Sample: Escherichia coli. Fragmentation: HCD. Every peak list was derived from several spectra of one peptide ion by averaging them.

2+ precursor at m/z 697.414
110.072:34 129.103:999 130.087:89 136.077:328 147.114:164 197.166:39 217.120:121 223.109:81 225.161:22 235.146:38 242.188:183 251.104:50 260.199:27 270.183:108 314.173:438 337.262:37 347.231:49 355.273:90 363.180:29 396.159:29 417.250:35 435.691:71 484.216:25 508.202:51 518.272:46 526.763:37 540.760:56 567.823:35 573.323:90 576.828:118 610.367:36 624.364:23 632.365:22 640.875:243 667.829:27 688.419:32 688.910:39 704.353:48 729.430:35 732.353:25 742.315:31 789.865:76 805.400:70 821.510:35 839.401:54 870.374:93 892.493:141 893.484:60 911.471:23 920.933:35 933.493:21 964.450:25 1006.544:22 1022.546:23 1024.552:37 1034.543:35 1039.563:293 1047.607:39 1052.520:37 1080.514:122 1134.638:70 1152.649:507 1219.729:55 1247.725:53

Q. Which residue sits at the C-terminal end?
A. It is lysine (K).

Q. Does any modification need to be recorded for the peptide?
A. Yes, the peptide bears oxidation on L10.

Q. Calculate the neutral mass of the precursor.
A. Result 1392.813 Da; calc: (m/z − 1.00728) × 2.

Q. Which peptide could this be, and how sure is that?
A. IKLFYRPEAL[+15.9949]K
Probability correct: 0.99

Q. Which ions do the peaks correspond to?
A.
129.103	y1-H2O
130.087	y1-NH3
136.077	imm Y
147.114	y1
225.161	b2-NH3
242.188	b2
337.262	b3-H2O
347.231	y3
355.273	b3
567.823	y9-H2O(2+)
573.323	y5
576.828	y9(2+)
624.364	b10(2+)
632.365	y10-NH3(2+)
640.875	y10(2+)
688.419	prec-H2O(2+)
688.910	prec-NH3(2+)
729.430	y6
821.510	b6
892.493	y7
893.484	y7 isotope
1022.546	y8-NH3
1039.563	y8
1047.607	b8
1134.638	y9-H2O
1152.649	y9
1219.729	a10
1247.725	b10